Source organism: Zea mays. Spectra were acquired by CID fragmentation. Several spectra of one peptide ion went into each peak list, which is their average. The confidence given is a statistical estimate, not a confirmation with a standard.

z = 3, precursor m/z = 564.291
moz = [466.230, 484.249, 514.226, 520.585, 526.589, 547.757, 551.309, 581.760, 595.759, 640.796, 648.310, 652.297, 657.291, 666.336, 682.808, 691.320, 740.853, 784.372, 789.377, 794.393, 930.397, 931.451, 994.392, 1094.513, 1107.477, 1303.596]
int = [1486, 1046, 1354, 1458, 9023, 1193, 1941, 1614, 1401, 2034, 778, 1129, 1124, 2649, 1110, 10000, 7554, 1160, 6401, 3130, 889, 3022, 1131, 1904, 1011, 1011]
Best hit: LPVTWYHQDYLQK
Est. probability: 99%
Mods: none
Monoisotopic mass: 1689.8515 Da
Intensity explained: 84%
Bonds covered: 10 of 12
What each peak is:
y4 551.309
y5 +D 666.336
y6 +Q 794.393
y7 +H 931.451
y7^2 466.230
y8 +Y 1094.513
y8^2 547.757
y9^2 +W 640.796
y10^2 +T 691.320
y11^2 +V 740.853
y12^2 +P 789.377
y12^3 526.589
b10 1303.596
b10^2 652.297
y10-NH3^2 682.808
internal PVTW 484.249
internal PVTWYH 784.372